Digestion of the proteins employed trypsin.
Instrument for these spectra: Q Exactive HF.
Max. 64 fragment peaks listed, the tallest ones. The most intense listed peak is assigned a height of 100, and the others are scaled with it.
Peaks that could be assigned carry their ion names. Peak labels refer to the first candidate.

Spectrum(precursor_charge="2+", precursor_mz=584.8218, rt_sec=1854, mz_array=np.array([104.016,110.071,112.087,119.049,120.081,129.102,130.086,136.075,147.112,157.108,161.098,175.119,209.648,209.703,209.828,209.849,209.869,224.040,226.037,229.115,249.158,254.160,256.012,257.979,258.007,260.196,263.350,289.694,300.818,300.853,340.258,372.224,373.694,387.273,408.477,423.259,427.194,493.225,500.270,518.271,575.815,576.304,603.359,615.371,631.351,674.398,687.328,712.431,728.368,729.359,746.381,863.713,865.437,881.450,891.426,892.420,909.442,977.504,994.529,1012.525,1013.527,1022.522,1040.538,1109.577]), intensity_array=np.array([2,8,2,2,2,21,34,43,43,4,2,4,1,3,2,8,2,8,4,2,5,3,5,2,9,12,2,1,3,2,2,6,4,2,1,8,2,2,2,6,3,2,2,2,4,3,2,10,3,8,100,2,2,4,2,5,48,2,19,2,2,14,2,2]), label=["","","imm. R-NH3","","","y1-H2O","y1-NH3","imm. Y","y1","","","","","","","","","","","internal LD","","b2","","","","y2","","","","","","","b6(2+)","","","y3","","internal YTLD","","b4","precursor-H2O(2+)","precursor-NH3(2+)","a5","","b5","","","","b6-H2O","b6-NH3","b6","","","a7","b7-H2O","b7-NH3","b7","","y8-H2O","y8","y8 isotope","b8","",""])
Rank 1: RPYTLDYIK [very high, 99%]
Modified residues: none
Formula: C55H85N13O15
Error: +0.2 ppm
Explained intensity: 76%
Bonds covered: 7 of 8
Measured neutral mass: 1167.629 Da
Residues the ladder does not order: Y3-T4